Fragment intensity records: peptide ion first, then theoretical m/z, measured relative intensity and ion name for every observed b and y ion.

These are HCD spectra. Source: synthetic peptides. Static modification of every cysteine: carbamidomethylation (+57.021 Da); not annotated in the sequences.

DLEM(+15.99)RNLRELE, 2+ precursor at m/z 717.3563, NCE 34
148.060  0.50 "y1", 229.118  0.75 "b2", 261.145  0.50 "y2", 358.161  0.25 "b3", 465.262  0.25 "y7^2", 538.779  0.75 "y8^2", 546.288  0.25 "y4", 587.288  0.25 "b9^2", 659.372  0.25 "y5", 659.843  1.00 "y10^2"
773.415  0.50 "y6"

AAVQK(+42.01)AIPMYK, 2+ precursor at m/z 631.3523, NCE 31
143.081  0.08 "b2", 147.113  0.06 "y1", 242.150  0.11 "b3", 310.176  0.20 "y2", 370.208  0.08 "b4", 441.217  0.04 "y3", 446.752  0.02 "y7^2", 510.781  0.08 "y8^2", 538.269  1.00 "y4", 540.314  0.06 "b5"
560.315  0.03 "y9^2", 611.351  0.08 "b6", 651.353  0.12 "y5", 722.391  0.23 "y6", 724.435  0.03 "b7", 892.496  0.25 "y7", 1020.555  0.10 "y8", 1119.623  0.03 "y9"

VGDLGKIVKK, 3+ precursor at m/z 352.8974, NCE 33
147.113  0.95 "y1", 157.097  0.16 "b2", 272.124  0.12 "b3", 275.208  0.61 "y2", 308.231  0.03 "y5^2", 336.742  0.19 "y6^2", 374.276  0.42 "y3", 385.208  0.03 "b4", 393.284  0.45 "y7^2", 450.797  0.13 "y8^2"
479.308  0.46 "y9^2", 487.360  0.42 "y4", 570.325  0.10 "b6", 615.455  0.16 "y5", 672.477  1.00 "y6", 683.409  0.27 "b7", 785.561  0.15 "y7"